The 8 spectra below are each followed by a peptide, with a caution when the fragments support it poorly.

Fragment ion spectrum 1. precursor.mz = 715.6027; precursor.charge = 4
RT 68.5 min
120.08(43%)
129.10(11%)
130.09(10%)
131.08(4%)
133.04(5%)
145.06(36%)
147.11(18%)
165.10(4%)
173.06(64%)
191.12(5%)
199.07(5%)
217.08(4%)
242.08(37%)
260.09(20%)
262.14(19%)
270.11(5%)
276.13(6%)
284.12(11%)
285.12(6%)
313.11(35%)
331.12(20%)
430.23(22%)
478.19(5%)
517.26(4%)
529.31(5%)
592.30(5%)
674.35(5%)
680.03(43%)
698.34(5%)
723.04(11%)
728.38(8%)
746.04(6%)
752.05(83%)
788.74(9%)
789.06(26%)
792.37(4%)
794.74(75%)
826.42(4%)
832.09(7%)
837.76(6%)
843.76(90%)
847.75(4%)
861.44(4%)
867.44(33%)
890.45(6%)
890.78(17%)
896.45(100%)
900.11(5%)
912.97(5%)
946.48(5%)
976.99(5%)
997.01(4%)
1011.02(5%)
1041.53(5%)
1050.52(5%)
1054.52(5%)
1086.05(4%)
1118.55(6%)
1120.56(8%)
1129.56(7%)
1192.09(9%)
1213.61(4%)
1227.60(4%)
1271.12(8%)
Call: [Carbamyl]-ESAFQSEPRISESLVRHASTSSPADK
Confidence in the match: 90%
Close rivals: none found
Modifications: carbamylation on the N-terminus | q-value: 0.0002
Ions assigned: imm. F = 120.08, y1-H2O = 129.10, y1-NH3 = 130.09, a1 = 145.06, y1 = 147.11, b1 = 173.06, int. SE-H2O = 199.07, int. SE = 217.08, b2-H2O = 242.08, b2 = 260.09, y2 = 262.14, int. FQ = 276.13, int. PAD = 284.12, b3-H2O = 313.11, b3 = 331.12, y4 = 430.23, b4 = 478.19, y5 = 517.26, y19+++ = 680.03, y20+++ = 723.04, y14++ = 728.38, y21+++ = 752.05, y8 = 792.37, y22+++ = 794.74, y23+++ = 843.76, y24+++ = 867.44, y25+++ = 896.45, y19-NH3++ = 1011.02

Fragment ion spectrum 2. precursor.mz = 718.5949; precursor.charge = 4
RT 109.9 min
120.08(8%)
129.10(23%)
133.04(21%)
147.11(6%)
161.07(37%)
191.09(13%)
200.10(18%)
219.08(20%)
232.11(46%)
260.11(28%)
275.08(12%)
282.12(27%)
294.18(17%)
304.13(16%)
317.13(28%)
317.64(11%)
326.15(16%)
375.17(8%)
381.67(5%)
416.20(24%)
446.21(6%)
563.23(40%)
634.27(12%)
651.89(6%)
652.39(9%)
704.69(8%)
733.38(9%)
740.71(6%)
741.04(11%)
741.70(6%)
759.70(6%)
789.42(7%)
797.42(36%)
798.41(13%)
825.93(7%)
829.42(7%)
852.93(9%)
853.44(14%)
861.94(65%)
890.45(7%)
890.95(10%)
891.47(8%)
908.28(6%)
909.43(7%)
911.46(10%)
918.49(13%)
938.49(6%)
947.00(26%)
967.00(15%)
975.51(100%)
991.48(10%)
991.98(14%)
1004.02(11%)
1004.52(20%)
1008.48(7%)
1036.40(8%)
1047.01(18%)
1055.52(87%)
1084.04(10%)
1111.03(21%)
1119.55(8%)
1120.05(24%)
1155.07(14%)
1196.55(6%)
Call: [Carbamidomethyl]-MAGVM[Oxidation]AQC[Carbamidomethyl]GGLEC[Carbamidomethyl]MLNRLAGIRDFK
Confidence in the match: 65%
Close rivals: M[Carbamidomethyl]AGVM[Oxidation]AQC[Carbamidomethyl]GGLEC[Carbamidomethyl]MLNRLAGIRDFK, 5%
Ions assigned (first sequence): imm. F = 120.08, y1-H2O = 129.10, imm. C(cam) = 133.04, y1 = 147.11, a1 = 161.07, int. M[Oxidation]A-CO = 191.09, int. AQ = 200.10, int. M[Oxidation]A = 219.08, a2 = 232.11, b2 = 260.11, int. C[Carbamidomethyl]GG = 275.08, y2 = 294.18, int. GVM[Oxidation] = 304.13, b3 = 317.13, int. AGVM[Oxidation] = 375.17, b4 = 416.20, int. VM[Oxidation]AQ = 446.21, b5 = 563.23, b6 = 634.27, y11++ = 651.89, y11++ 13C = 652.39, y13++ = 797.42, y14-H2O++ = 852.93, y14-NH3++ = 853.44, y14++ = 861.94, y15++ = 918.49, y16-NH3++ = 938.49, y16++ = 947.00, y17-NH3++ = 967.00, y17++ = 975.51, b10 = 1036.40, y18-NH3++ = 1047.01, y18++ = 1055.52, y19-NH3++ = 1111.03, y19++ = 1119.55, y20++ = 1155.07

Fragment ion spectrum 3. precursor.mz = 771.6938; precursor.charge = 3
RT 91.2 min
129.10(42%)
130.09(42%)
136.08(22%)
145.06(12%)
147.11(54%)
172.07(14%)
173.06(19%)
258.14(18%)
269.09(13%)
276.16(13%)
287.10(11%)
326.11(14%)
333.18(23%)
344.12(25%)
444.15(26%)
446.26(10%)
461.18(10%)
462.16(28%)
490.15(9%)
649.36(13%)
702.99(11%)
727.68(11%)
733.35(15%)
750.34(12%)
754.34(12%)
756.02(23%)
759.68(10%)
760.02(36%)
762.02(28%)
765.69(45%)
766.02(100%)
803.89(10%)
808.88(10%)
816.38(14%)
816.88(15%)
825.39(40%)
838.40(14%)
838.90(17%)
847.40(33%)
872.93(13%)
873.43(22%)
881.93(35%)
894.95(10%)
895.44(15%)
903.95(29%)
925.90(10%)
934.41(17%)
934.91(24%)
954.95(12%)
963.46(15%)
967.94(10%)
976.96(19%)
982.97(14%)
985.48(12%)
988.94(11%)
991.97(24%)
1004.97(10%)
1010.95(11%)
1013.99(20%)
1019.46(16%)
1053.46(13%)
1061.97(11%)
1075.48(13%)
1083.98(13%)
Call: DGNGYISAAELRHVMTNLGEK + a potassium ion in place of a proton (+37.956 Da) (site open)
Confidence in the match: 90%
Close rivals: none found
Ions assigned: y1-H2O = 129.10, y1-NH3 = 130.09, imm. Y = 136.08, a2 = 145.06, y1 = 147.11, int. GN = 172.07, b2 = 173.06, y2-H2O = 258.14, b3-H2O = 269.09, y2 = 276.16, b3 = 287.10, b4-H2O = 326.11, y3 = 333.18, b4 = 344.12, y4 = 446.26, b5-NH3 = 490.15, y11++ = 649.36, y20+++ = 733.35, p-H2O+++ = 765.69, p-NH3+++ = 766.02, y14++ = 803.89, y15-H2O++ = 838.40, y15-NH3++ = 838.90, y15++ = 847.40, y16-H2O++ = 894.95, y16-NH3++ = 895.44, y16++ = 903.95, b17-NH3++ = 925.90, b17++ = 934.41, b17++ 13C = 934.91, y17-NH3++ = 976.96, y17++ = 985.48, b19-NH3++ = 1010.95, y18++ = 1013.99, b19++ = 1019.46, b20-NH3++ = 1075.48, b20++ = 1083.98

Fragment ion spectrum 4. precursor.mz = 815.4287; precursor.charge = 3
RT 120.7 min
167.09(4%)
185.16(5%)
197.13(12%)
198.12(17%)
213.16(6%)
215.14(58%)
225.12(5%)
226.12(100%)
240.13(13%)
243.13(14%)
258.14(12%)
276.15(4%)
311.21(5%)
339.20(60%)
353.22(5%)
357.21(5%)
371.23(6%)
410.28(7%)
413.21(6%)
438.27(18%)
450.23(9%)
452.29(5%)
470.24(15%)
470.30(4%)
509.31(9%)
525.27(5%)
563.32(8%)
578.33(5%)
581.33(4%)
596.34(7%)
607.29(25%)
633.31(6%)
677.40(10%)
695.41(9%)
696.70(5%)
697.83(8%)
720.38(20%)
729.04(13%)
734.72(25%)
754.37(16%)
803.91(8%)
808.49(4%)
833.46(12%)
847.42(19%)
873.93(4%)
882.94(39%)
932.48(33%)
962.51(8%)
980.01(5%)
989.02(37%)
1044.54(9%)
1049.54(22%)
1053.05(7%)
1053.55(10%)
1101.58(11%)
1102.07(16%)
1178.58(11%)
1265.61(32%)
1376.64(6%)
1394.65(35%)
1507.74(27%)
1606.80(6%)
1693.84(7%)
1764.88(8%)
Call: ELPQLVASVIESESEILHH[Carbamidomethyl]EK
Confidence in the match: 55%
Close rivals: ELPQLVASVIESESEILH[Carbamidomethyl]HEK, 20%
Ions assigned (first sequence): int. LV-CO = 185.16, int. PQ-CO = 198.12, int. LV = 213.16, a2 = 215.14, b2-H2O = 225.12, int. PQ = 226.12, b2 = 243.13, y2-H2O = 258.14, y2 = 276.15, int. LPQ = 339.20, int. VASV = 357.21, int. LVAS = 371.23, int. PQLV = 438.27, b4-H2O = 450.23, int. LPQL = 452.29, y3 = 470.24, int. PQLVA = 509.31, y8++ = 525.27, b5-H2O = 563.32, b5 = 581.33, int. PQLVAS = 596.34, y4 = 607.29, y10++ = 633.31, y11++ = 697.83, y5 = 720.38, y19+++ = 734.72, y12++ = 754.37, y13++ = 803.91, y6 = 833.46, y14++ = 847.42, y15-H2O++ = 873.93, y15++ = 882.94, y16++ = 932.48, y7 = 962.51, y17-H2O++ = 980.01, y17++ = 989.02, y18-NH3++ = 1044.54, y8 = 1049.54, y18++ = 1053.05, y18++ 13C = 1053.55, y19++ = 1101.58, y19++ 13C = 1102.07, y9 = 1178.58, y10 = 1265.61, y11-H2O = 1376.64, y11 = 1394.65, y12 = 1507.74, y13 = 1606.80, y14 = 1693.84, y15 = 1764.88

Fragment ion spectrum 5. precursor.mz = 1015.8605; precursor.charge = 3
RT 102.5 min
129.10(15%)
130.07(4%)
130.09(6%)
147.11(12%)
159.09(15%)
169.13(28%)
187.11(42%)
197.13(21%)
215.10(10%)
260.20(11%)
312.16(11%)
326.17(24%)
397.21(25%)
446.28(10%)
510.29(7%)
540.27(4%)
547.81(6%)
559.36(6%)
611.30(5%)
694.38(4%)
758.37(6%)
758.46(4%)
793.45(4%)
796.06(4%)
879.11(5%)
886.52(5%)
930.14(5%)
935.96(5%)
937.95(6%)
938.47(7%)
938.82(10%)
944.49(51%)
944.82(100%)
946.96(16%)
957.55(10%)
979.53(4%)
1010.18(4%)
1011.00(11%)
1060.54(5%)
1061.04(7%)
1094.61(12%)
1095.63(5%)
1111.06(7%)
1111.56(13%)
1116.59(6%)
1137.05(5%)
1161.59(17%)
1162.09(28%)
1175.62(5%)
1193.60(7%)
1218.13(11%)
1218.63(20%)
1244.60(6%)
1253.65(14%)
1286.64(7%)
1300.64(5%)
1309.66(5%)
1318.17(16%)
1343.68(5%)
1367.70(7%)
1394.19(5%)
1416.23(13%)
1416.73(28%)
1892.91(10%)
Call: DVPVEALTTVKPYC[Carbamidomethyl]NEIHAQAQLWLK with a sodium ion in place of a proton (+21.982 Da); the site is not settled
Confidence in the match: 90%
Close rivals: none found
Ions assigned: y1-H2O = 129.10, y1-NH3 = 130.09, y1 = 147.11, imm. W = 159.09, a2 = 187.11, b2 = 215.10, y2 = 260.20, b3 = 312.16, int. PVE = 326.17, int. PVEA = 397.21, y3 = 446.28, int. PVEAL = 510.29, b5 = 540.27, y9++ = 547.81, y4 = 559.36, b6 = 611.30, y6 = 758.46, y7 = 886.52, y15-H2O++ = 937.95, y24+++ = 944.49, y24+++ 13C = 944.82, y15++ = 946.96, y8 = 957.55, p-NH3+++ = 1010.18, y16++ = 1011.00, y17++ = 1060.54, y17++ 13C = 1061.04, y9 = 1094.61, y18++ = 1111.06, y18++ 13C = 1111.56, y19++ = 1161.59, y19++ 13C = 1162.09, y20++ = 1218.13, y20++ 13C = 1218.63, y21++ = 1253.65, b23++ = 1300.64, y22-NH3++ = 1309.66, y22++ = 1318.17, y23++ = 1367.70, y24++ = 1416.23, y24++ 13C = 1416.73, y15 = 1892.91

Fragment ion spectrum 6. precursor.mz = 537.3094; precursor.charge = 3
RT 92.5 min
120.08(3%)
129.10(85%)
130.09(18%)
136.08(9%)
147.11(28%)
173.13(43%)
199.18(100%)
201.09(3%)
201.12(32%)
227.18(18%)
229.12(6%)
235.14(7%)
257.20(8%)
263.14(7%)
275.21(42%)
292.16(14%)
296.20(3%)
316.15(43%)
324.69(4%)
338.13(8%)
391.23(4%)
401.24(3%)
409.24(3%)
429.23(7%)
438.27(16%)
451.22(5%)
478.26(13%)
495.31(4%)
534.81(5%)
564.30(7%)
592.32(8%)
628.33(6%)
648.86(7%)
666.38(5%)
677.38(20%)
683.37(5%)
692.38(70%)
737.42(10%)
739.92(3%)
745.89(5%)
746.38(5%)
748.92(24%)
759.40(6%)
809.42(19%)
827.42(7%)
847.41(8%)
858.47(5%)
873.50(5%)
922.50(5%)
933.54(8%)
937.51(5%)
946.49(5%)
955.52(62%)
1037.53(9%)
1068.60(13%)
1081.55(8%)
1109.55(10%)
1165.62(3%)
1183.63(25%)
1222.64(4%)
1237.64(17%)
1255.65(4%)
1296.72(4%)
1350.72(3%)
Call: unassigned

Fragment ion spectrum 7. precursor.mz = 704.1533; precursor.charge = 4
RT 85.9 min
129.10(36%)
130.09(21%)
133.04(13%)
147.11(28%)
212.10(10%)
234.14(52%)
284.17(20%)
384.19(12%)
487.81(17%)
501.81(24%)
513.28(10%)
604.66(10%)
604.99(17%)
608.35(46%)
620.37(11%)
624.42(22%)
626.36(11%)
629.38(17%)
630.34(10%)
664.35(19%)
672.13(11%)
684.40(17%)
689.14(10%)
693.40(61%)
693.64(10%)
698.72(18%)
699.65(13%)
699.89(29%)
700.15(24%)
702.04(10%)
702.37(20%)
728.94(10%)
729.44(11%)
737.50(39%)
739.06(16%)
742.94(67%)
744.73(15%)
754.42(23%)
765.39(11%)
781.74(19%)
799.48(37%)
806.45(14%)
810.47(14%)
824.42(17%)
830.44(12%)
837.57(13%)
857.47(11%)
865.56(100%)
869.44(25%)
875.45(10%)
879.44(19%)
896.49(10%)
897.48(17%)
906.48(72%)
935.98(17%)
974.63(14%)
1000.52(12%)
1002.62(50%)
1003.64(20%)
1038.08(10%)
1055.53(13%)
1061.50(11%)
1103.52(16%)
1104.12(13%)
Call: LLRGLAIQHPGTQVLIGTDSIPNLHK plus a sodium ion in place of a proton (+21.982 Da), site not determined
Confidence in the match: 90%
Close rivals: none found
Ions assigned: y1-H2O = 129.10, y1-NH3 = 130.09, y1 = 147.11, int. PN = 212.10, y2 = 284.17, int. PGTQ = 384.19, b9++ = 501.81, y17+++ = 604.66, y17+++ 13C = 604.99, y5 = 608.35, b12-H2O++ = 620.37, b6 = 624.42, b12++ = 629.38, b13-H2O++ = 684.40, b13++ = 693.40, p-H2O++++ = 699.65, p-NH3++++ = 699.89, p-NH3++++ 13C = 700.15, b7 = 737.50, b14++ = 742.94, b15++ = 799.48, b23+++ = 806.45, a8 = 837.57, b8 = 865.56, y17-H2O++ = 897.48, y17++ = 906.48, a9 = 974.63, b9 = 1002.62, b20-H2O++ = 1038.08

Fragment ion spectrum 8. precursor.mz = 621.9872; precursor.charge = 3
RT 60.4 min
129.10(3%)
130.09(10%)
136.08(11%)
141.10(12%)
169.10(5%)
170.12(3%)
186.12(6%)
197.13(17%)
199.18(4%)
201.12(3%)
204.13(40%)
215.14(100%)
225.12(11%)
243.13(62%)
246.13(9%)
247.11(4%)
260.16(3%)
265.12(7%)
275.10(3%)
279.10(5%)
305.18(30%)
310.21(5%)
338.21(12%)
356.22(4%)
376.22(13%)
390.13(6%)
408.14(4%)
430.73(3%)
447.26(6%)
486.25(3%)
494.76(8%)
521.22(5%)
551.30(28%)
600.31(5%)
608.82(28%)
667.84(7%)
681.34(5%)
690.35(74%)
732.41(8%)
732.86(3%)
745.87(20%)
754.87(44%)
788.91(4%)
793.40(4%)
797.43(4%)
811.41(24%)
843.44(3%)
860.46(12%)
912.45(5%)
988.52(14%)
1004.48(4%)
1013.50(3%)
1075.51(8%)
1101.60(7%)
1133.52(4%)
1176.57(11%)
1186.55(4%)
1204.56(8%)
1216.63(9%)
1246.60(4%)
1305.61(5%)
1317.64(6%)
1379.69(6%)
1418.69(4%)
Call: none found

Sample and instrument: Peptides were generated by digestion with trypsin. Instrument: Orbitrap Exploris 480 (fragmentation by HCD).